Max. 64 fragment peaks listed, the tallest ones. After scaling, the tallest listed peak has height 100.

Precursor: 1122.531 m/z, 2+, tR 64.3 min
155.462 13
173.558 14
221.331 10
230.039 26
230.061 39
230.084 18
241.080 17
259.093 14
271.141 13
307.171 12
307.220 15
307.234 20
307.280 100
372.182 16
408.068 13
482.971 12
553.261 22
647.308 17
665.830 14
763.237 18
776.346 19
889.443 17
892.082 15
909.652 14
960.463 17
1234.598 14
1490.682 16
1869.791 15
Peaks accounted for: {"b2-H2O+": 241.080, "b2+": 259.093, "internal QAA": 271.141, "b3+": 372.182, "b5-H2O+": 553.261, "y5+": 647.308, "y6+": 776.346, "y7+": 889.443, "y8+": 960.463}
Suggested sequence: EELQAALEEAEAALEQEENK (0.90)
PTMs: none | Molecular formula: C93H150N24O40 | Theoretical neutral mass: 2243.0441 Da | Matched intensity: 28% | Bonds covered: 6 of 19 | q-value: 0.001 | Stretches of unproven order: Q4-A12, Q16-K20

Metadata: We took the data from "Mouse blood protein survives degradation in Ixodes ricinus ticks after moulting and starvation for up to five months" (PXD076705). Sample from Ixodes ricinus. Conditions of this sample: material: whole tick protein extract (pooled ticks). For digestion, trypsin was used. MS instrument: Q Exactive HF | fragmentation: HCD.